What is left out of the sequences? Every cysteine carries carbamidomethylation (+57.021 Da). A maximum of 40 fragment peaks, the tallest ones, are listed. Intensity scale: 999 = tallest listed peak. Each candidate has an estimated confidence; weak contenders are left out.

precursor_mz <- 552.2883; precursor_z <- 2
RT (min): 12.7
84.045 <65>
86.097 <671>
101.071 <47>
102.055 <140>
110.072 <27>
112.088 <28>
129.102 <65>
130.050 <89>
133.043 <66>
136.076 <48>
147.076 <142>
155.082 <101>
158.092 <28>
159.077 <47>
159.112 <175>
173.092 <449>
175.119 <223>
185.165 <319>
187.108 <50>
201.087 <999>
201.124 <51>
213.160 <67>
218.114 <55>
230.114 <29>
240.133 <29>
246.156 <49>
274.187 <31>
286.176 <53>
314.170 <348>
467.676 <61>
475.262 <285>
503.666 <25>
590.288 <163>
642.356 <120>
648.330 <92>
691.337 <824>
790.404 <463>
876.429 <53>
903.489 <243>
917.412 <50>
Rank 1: AELVTDTQAR, probability 0.99
Modified residues: none; Elemental formula: C45H78N14O18; Monoisotopic mass: 1102.5619 Da; Explained intensity: 81%; Bonds covered: 7 of 9; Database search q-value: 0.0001; Neutral mass: 1102.562 Da
Marked peaks:
84.045 <65> <immonium E-H2O>
86.097 <671> <immonium L/I>
101.071 <47> <immonium Q>
102.055 <140> <immonium E>
110.072 <27> <unassigned>
112.088 <28> <immonium R-NH3>
129.102 <65> <unassigned>
130.050 <89> <unassigned>
133.043 <66> <unassigned>
136.076 <48> <unassigned>
147.076 <142> <unassigned>
155.082 <101> <unassigned>
158.092 <28> <y(1)-NH3+>
159.077 <47> <unassigned>
159.112 <175> <unassigned>
173.092 <449> <a(2)+>
175.119 <223> <y(1)+>
185.165 <319> <int(LV-CO)>
187.108 <50> <unassigned>
201.087 <999> <b(2)+>
201.124 <51> <int(VT)>
213.160 <67> <int(LV)>
218.114 <55> <unassigned>
230.114 <29> <int(TQ)>
240.133 <29> <unassigned>
246.156 <49> <y(2)+>
274.187 <31> <unassigned>
286.176 <53> <a(3)+>
314.170 <348> <b(3)+>
467.676 <61> <unassigned>
475.262 <285> <y(4)+>
503.666 <25> <unassigned>
590.288 <163> <y(5)+>
642.356 <120> <unassigned>
648.330 <92> <unassigned>
691.337 <824> <y(6)+>
790.404 <463> <y(7)+>
876.429 <53> <unassigned>
903.489 <243> <y(8)+>
917.412 <50> <unassigned>

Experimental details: The analysed material came from Myxococcus xanthus DK 1622. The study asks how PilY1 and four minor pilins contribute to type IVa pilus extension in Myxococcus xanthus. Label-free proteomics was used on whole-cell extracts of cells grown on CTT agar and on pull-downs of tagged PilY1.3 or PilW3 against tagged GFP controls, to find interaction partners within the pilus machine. Experimental condition: strain: DK1622 derivative. The digesting enzyme was trypsin. Acquired on Q Exactive.